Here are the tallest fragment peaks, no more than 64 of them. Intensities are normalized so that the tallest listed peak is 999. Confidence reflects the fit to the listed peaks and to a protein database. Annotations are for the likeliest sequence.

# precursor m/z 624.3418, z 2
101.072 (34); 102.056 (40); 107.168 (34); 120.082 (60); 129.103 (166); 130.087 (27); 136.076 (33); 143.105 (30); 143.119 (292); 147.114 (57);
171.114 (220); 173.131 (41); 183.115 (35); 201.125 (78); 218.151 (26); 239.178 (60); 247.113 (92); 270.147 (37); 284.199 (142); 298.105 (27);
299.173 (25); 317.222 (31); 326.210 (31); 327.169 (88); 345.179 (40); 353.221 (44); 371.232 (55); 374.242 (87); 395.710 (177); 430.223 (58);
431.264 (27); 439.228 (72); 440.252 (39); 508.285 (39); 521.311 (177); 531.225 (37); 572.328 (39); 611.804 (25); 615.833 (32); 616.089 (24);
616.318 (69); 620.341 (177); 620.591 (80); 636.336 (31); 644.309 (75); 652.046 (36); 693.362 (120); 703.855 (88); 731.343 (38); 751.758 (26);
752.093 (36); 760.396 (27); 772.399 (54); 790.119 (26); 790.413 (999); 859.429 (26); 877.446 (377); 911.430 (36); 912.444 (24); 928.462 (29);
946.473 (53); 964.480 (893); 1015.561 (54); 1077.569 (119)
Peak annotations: [(147.114, "y1 +K"), (317.222, "y3 +GL"), (374.242, "y4 +G"), (521.311, "y5 +F"), (636.336, "y6 +D"), (693.362, "y7 +G"), (790.413, "y8 +P"), (395.710, "y8^2+"), (877.446, "y9 +S"), (439.228, "y9^2+"), (964.480, "y10 +S"), (1077.569, "y11 +I"), (171.114, "b2 +GL"), (284.199, "b3 +I"), (371.232, "b4 +S"), (129.103, "y1-H2O"), (130.087, "y1-NH3"), (772.399, "y8-H2O"), (859.429, "y9-H2O"), (430.223, "y9-H2O^2+"), (946.473, "y10-H2O"), (353.221, "b4-H2O"), (440.252, "b5-H2O"), (143.119, "a2"), (615.833, "precursor-NH3^2+"), (173.131, "int IS-CO"), (183.115, "int IS-H2O"), (201.125, "int IS"), (531.225, "int PGDFGG"), (120.082, "imm(F)")]
Top candidate: GLISSPGDFGGLK (confident)
Modifications: none; Elemental formula: C56H90N14O18; Monoisotopic mass: 1246.6558 Da; Error: +10.6 ppm; Explained intensity: 75%; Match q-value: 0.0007; From protein: Coenzyme A biosynthesis bifunctional protein CoaBC (coaBC, A0A1M6BQP6); Observed mass: 1246.669 Da; Residues whose order the peaks leave open: G1-L2, G11-L12

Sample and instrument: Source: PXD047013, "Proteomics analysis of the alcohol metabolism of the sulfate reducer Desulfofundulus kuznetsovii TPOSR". Organism of origin: Desulfofundulus sp. TPOSR. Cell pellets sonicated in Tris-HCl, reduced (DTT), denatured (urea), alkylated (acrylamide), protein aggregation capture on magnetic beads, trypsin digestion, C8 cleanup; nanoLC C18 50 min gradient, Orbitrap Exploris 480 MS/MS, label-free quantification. Recorded for this sample: strain: TPOSR (DSM 110707); genome: GCF_011393055.1; material: cells; treatment: methanol (20 mM) as electron donor; time: mid-exponential phase. Enzymatic digestion was performed using trypsin. Run on Orbitrap Exploris 480, fragmented with HCD.